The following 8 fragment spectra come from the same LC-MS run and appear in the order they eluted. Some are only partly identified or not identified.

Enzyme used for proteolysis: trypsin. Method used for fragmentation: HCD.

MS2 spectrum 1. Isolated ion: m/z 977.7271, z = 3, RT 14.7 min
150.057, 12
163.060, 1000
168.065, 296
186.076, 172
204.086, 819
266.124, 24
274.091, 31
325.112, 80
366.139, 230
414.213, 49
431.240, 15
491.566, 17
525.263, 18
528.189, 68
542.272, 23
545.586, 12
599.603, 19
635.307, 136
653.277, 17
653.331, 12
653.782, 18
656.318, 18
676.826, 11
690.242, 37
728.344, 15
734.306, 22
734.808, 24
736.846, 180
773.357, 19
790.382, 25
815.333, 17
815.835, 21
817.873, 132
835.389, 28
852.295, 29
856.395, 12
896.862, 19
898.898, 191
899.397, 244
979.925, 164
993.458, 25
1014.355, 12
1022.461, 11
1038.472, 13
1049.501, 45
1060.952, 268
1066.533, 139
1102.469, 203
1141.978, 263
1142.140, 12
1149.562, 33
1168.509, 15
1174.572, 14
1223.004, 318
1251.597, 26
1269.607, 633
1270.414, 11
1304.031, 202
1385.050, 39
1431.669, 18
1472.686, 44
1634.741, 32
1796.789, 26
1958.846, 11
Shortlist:
1. YIHQN(HexNAc2Hex9)YTK | 90%
Assigned peaks:
m/z 525.263: y4
m/z 653.331: y5
m/z 790.382: y6
m/z 414.213: b3
m/z 542.272: b4
m/z 656.318: b5
m/z 635.307: y5-18
m/z 773.357: y6-17
m/z 168.065: ox HexNAc-2H2O
m/z 186.076: ox HexNAc-H2O
m/z 204.086: ox HexNAc
m/z 366.139: ox HexHexNAc
m/z 491.566: Y2^3
m/z 528.189: ox Hex2HexNAc
m/z 545.586: Y3^3
m/z 599.603: Y4^3
m/z 736.846: Y2^2
m/z 817.873: Y3^2
m/z 898.898: Y4^2
m/z 979.925: Y5^2
m/z 1066.533: Y0
m/z 1269.607: Y1
m/z 1472.686: Y2
m/z 1634.741: Y3
m/z 1796.789: Y4
m/z 1958.846: Y5
m/z 266.124: int(HQ)
m/z 899.397: Y4^2 M+1

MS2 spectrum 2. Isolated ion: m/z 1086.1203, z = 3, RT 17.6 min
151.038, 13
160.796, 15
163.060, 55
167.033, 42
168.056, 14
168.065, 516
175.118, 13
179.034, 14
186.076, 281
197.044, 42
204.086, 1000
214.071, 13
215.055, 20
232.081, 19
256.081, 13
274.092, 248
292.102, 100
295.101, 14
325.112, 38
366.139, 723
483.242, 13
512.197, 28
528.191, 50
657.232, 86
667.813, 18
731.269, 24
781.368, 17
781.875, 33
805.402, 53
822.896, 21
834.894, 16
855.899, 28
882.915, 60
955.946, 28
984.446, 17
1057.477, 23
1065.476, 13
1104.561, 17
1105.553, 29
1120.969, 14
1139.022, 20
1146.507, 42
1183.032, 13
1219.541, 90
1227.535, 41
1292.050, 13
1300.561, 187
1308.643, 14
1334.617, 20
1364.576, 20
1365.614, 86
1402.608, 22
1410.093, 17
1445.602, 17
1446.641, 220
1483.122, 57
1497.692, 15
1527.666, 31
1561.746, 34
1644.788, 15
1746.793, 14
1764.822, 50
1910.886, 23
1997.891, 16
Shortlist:
1. N(HexNAc3Hex4Fuc1NeuAc1)ISQENAPGPAHNGR | 90%
Assigned peaks:
m/z 175.118: y1
m/z 483.242: y4
m/z 805.402: y8
m/z 1334.617: y13
m/z 667.813: y13^2
m/z 168.065: ox HexNAc-2H2O
m/z 186.076: ox HexNAc-H2O
m/z 204.086: ox HexNAc
m/z 274.092: ox NeuAc-H2O
m/z 292.102: ox NeuAc
m/z 366.139: ox HexHexNAc
m/z 512.197: ox HexHexNAcFuc
m/z 528.191: ox Hex2HexNAc
m/z 657.232: ox HexHexNAcNeuAc
m/z 781.368: Y0^2
m/z 882.915: Y1^2
m/z 955.946: Y1+Fuc^2
m/z 984.446: Y2^2
m/z 1057.477: Y2+Fuc^2
m/z 1065.476: Y3^2
m/z 1146.507: Y4^2
m/z 1227.535: Y5^2
m/z 1561.746: Y0
m/z 1764.822: Y1
m/z 1910.886: Y1+Fuc

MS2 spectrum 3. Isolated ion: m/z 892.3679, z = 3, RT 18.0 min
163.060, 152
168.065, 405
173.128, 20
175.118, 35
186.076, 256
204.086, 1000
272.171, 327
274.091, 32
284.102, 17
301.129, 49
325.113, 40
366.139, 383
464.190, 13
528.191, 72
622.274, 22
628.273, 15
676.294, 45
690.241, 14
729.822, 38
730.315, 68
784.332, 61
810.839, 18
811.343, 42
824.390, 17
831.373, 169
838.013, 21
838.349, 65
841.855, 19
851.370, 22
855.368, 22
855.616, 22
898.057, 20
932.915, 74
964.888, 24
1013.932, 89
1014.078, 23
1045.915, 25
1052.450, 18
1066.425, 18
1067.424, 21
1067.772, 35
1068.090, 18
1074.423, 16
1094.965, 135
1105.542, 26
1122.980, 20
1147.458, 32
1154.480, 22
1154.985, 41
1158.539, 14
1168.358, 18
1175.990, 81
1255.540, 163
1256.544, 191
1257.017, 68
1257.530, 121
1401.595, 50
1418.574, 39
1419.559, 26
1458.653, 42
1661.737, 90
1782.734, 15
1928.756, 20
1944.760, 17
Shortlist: not identified

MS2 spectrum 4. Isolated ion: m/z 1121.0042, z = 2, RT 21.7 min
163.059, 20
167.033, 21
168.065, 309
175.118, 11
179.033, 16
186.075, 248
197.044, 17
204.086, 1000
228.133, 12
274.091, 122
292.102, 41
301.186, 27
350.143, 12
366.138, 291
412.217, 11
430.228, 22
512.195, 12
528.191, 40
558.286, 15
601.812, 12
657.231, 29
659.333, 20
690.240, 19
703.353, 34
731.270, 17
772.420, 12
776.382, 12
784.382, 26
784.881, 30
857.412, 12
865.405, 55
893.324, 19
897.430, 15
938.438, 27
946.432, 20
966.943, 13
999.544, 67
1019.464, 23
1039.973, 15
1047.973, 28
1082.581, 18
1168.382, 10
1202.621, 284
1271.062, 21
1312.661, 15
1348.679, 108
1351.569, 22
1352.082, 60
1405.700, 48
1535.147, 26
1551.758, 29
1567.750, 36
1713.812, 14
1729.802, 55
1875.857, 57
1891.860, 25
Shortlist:
1. LNITQEGPK carrying about 1241 Da of N-glycan of unsettled composition | 90%
Assigned peaks:
m/z 301.186: y3
m/z 430.228: y4
m/z 558.286: y5
m/z 659.333: y6
m/z 772.420: y7
m/z 228.133: b2
m/z 412.217: y4-18
m/z 168.065: ox HexNAc-2H2O
m/z 186.075: ox HexNAc-H2O
m/z 204.086: ox HexNAc
m/z 366.138: ox HexHexNAc
m/z 512.195: ox HexHexNAcFuc
m/z 528.191: ox Hex2HexNAc
m/z 601.812: Y1^2
m/z 703.353: Y2^2
m/z 776.382: Y2+Fuc^2
m/z 784.382: Y3^2
m/z 865.405: Y4^2
m/z 946.432: Y5^2
m/z 999.544: Y0
m/z 1202.621: Y1
m/z 1348.679: Y1+Fuc
m/z 1405.700: Y2
m/z 1551.758: Y2+Fuc
m/z 1567.750: Y3
m/z 1729.802: Y4
m/z 1891.860: Y5
m/z 784.881: Y3^2 M+1

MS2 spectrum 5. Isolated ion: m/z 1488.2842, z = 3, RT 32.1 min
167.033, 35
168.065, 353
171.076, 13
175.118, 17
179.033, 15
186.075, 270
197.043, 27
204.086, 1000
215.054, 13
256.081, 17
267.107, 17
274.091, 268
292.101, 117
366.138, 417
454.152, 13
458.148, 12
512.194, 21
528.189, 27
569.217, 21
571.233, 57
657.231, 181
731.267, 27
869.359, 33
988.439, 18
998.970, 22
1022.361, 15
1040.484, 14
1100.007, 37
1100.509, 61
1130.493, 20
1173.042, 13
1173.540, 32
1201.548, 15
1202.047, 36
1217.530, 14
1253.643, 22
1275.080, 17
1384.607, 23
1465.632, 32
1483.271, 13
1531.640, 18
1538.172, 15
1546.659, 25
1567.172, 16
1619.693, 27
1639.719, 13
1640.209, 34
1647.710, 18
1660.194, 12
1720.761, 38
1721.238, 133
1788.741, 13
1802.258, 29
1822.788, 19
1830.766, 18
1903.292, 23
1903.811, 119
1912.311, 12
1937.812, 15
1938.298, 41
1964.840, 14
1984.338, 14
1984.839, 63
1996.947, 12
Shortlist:
1. HEN(HexNAc6Hex5Fuc1NeuAc1)TSSSPIQYEFSLTR with an M+1 precursor | 90%
Assigned peaks:
m/z 175.118: y1
m/z 1253.643: y10
m/z 267.107: b2
m/z 1720.761: b15
m/z 168.065: ox HexNAc-2H2O
m/z 186.075: ox HexNAc-H2O
m/z 204.086: ox HexNAc
m/z 274.091: ox NeuAc-H2O
m/z 292.101: ox NeuAc
m/z 366.138: ox HexHexNAc
m/z 512.194: ox HexHexNAcFuc
m/z 528.189: ox Hex2HexNAc
m/z 657.231: ox HexHexNAcNeuAc
m/z 1100.007: Y1^2
m/z 1173.042: Y1+Fuc^2
m/z 1201.548: Y2^2
m/z 1100.509: Y1^2 M+1
m/z 1173.540: Y1+Fuc^2 M+1
m/z 1202.047: Y2^2 M+1

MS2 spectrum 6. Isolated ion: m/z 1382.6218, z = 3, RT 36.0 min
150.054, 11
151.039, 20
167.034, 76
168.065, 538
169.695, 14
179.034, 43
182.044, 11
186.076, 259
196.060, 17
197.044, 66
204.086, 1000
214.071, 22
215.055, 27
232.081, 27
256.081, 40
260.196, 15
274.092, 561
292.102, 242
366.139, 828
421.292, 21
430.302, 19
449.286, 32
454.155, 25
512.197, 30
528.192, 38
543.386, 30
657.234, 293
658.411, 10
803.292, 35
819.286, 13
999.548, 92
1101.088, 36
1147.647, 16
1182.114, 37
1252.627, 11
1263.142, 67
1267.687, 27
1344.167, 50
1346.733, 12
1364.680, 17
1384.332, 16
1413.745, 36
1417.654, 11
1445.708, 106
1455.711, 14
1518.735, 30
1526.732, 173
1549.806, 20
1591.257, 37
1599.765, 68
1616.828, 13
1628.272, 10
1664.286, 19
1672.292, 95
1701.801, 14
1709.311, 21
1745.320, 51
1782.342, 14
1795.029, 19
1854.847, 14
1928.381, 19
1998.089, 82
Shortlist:
1. VVLHPN(HexNAc4Hex5Fuc1NeuAc2)YSQVDIGLIK | 90%
Assigned peaks:
m/z 260.196: y2
m/z 430.302: y4
m/z 543.386: y5
m/z 658.411: y6
m/z 1346.733: y12
m/z 449.286: b4
m/z 1252.627: b11
m/z 421.292: a4
m/z 168.065: ox HexNAc-2H2O
m/z 186.076: ox HexNAc-H2O
m/z 204.086: ox HexNAc
m/z 274.092: ox NeuAc-H2O
m/z 292.102: ox NeuAc
m/z 366.139: ox HexHexNAc
m/z 512.197: ox HexHexNAcFuc
m/z 528.192: ox Hex2HexNAc
m/z 657.234: ox HexHexNAcNeuAc
m/z 999.548: Y1^2
m/z 1101.088: Y2^2
m/z 1182.114: Y3^2
m/z 1263.142: Y4^2
m/z 1344.167: Y5^2
m/z 1998.089: Y1

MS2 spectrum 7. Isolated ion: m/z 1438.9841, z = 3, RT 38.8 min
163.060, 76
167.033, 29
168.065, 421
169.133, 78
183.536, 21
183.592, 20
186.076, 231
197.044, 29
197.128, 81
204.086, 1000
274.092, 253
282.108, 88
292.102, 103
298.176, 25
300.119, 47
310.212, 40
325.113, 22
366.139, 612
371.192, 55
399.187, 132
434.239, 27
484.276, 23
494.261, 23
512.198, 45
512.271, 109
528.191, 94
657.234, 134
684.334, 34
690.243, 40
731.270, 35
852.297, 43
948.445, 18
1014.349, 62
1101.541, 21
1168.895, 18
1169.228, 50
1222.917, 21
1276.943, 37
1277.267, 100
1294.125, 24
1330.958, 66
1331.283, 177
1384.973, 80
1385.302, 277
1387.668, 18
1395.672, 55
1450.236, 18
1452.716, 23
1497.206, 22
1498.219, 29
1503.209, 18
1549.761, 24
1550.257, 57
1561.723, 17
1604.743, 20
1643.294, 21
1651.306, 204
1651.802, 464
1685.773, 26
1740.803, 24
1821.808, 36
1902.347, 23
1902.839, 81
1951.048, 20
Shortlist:
1. DSPVLPVTLQC(cam)NLTSSSHTLTYSYWTK carrying about 1216 Da of N-glycan of unsettled composition | 90%
Assigned peaks:
m/z 434.239: y3
m/z 684.334: y5
m/z 948.445: y7
m/z 1294.125: y22^2
m/z 300.119: b3
m/z 399.187: b4
m/z 512.271: b5
m/z 282.108: b3-18
m/z 494.261: b5-18
m/z 371.192: a4
m/z 484.276: a5
m/z 168.065: ox HexNAc-2H2O
m/z 186.076: ox HexNAc-H2O
m/z 204.086: ox HexNAc
m/z 366.139: ox HexHexNAc
m/z 528.191: ox Hex2HexNAc
m/z 1168.895: Y2^3
m/z 1222.917: Y3^3
m/z 1330.958: Y5^3
m/z 1549.761: Y0^2
m/z 1651.306: Y1^2
m/z 169.133: int(PV-28)
m/z 197.128: int(PV)
m/z 298.176: int(PVT)
m/z 310.212: int(PVL)
m/z 1169.228: Y2^3 M+1
m/z 1331.283: Y5^3 M+1
m/z 1550.257: Y0^2 M+1
m/z 1651.802: Y1^2 M+1

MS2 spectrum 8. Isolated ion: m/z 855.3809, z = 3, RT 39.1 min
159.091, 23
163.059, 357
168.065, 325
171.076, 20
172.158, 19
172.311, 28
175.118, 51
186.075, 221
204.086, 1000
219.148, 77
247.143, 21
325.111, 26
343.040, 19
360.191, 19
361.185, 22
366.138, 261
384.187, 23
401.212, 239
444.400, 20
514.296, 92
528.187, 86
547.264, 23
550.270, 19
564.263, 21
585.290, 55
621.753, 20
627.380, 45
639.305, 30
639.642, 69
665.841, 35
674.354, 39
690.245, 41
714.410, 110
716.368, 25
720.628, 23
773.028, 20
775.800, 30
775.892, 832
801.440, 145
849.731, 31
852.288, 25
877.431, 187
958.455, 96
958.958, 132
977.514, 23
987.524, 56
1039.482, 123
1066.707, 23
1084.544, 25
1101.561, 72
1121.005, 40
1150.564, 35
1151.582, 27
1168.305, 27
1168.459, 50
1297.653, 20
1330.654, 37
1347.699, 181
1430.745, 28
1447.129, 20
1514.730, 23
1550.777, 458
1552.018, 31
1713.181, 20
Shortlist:
1. FVN(HexNAc2Hex5)WSSLLPER | 90%
Assigned peaks:
m/z 175.118: y1
m/z 401.212: y3
m/z 514.296: y4
m/z 627.380: y5
m/z 714.410: y6
m/z 801.440: y7
m/z 987.524: y8
m/z 1101.561: y9
m/z 247.143: b2
m/z 361.185: b3
m/z 547.264: b4
m/z 384.187: y3-17
m/z 1084.544: y9-17
m/z 219.148: a2
m/z 168.065: ox HexNAc-2H2O
m/z 186.075: ox HexNAc-H2O
m/z 204.086: ox HexNAc
m/z 366.138: ox HexHexNAc
m/z 528.187: ox Hex2HexNAc
m/z 585.290: Y2^3
m/z 639.305: Y3^3
m/z 674.354: Y0^2
m/z 775.892: Y1^2
m/z 877.431: Y2^2
m/z 958.455: Y3^2
m/z 1039.482: Y4^2
m/z 1347.699: Y0
m/z 1550.777: Y1
m/z 159.091: imm W
m/z 958.958: Y3^2 M+1